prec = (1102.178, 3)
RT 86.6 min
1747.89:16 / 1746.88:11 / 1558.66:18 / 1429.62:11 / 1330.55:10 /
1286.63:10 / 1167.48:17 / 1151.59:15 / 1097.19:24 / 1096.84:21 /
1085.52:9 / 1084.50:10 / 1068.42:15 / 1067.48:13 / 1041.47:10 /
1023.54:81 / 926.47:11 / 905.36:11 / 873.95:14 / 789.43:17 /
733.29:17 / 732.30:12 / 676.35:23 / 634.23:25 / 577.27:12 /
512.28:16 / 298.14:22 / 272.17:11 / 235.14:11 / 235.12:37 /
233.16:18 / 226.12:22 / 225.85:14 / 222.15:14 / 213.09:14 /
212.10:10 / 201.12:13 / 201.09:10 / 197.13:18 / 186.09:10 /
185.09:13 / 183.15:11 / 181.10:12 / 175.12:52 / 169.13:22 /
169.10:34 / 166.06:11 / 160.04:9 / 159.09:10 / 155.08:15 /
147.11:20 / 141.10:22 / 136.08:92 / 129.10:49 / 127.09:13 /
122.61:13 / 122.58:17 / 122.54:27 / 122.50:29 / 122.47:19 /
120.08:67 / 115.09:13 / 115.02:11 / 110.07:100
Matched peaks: 175.12 y1 | 577.27 y4 | 676.35 y5 | 789.43 y6 | 926.47 y7 | 1023.54 y8 | 512.28 y8++ | 1151.59 y9 | 1746.88 y15 | 873.95 y15++ | 1286.63 y22++ | 634.23 b5 | 733.29 b6 | 905.36 b8 | 1068.42 b9 | 1167.48 b10 | 1330.55 b11 | 1429.62 b12 | 1558.66 b13 | 141.10 int(PA-CO) | 169.10 int(PA) | 186.09 int(AN) | 201.09 int(AE) | 226.12 int(QP) | 235.12 int(PH) | 298.14 int(EPA) | 110.07 imm(H) | 136.08 imm(Y) | 1747.89 y15 13C
First choice: N(+0.98)SMYHVGDYVYVEPAEANLQPHIVC(+57.02)IER
Probability: 0.95
Mods: deamidation on N1 and carbamidomethylation on C25
Elemental formula: C146H218N38O46S2
Monoisotopic mass: 3303.5329 Da
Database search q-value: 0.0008
Protein match: Protein polybromo-1 (PBRM1, Q86U86)
Observed mass: 3303.512 Da
Residues whose order the peaks leave open: N1-H5, G7-D8, P14-L19, C25-E27

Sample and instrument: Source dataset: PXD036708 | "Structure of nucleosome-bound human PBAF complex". Material from Homo sapiens was analysed. Experimental condition: strain: Expi293F; material: purified recombinant PBAF complex bound to acetylated nucleosome; treatment: DSS cross-linking with ADP-BeF3. Digestion enzyme: trypsin. Mass spectrometer Q Exactive, fragmentation HCD.